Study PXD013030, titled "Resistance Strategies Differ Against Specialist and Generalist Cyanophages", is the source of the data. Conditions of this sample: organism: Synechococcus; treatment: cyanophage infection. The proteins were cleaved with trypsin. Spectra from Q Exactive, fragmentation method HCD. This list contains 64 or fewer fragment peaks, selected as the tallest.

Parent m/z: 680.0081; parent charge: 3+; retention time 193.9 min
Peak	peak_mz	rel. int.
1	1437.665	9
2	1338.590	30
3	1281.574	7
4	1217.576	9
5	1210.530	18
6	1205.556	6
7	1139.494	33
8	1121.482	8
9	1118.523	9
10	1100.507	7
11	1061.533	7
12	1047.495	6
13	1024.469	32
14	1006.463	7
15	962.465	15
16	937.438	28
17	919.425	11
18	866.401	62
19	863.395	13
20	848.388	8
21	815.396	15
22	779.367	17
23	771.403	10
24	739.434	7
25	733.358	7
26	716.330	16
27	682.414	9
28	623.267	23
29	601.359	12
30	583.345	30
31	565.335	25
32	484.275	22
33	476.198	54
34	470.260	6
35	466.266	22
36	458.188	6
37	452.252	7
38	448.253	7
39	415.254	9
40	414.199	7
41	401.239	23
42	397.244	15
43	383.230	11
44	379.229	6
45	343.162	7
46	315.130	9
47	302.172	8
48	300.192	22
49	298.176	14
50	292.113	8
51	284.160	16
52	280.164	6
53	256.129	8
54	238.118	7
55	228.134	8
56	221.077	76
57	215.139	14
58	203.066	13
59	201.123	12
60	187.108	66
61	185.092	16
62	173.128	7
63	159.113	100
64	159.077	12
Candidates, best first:
#1 SVITTVVGAADSASRFPSASD | 0.99
Mods: none; Formula: C86H140N24O33; Theoretical neutral mass: 2037.0015 Da; Bond coverage: 16 of 20; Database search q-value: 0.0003; Precursor neutral mass: 2037.002 Da; Cleavage: one end was not made by the enzyme; Order taken from the database: S1-V2, T5-V6, P17-S18, S20-D21
Ions assigned: internal SA at 159.077; a2 at 159.113; internal TV-CO at 173.128; internal PS at 185.092; b2 at 187.108; internal TV at 201.123; y2-H2O at 203.066; internal IT at 215.139; y2 at 221.077; internal VGA at 228.134; internal PSA-H2O at 238.118; internal PSA at 256.129; internal TTV-H2O at 284.160; y3 at 292.113; b3 at 300.192; internal TTV at 302.172; internal GAAD at 315.130; internal PSAS at 343.162; b4-H2O at 383.230; b4 at 401.239; internal VITT at 415.254; y5-H2O at 458.188; y5 at 476.198; b5-H2O at 484.275; b6-H2O at 583.345; b6 at 601.359; y6 at 623.267; b7-H2O at 682.414; b8-H2O at 739.434; y7 at 779.367; y8-H2O at 848.388; y8 at 866.401; y9-H2O at 919.425; y9 at 937.438; y10-H2O at 1006.463; y10 at 1024.469; y11-H2O at 1121.482; y11 at 1139.494; y12 at 1210.530; y13 at 1281.574; y14 at 1338.590; y15 at 1437.665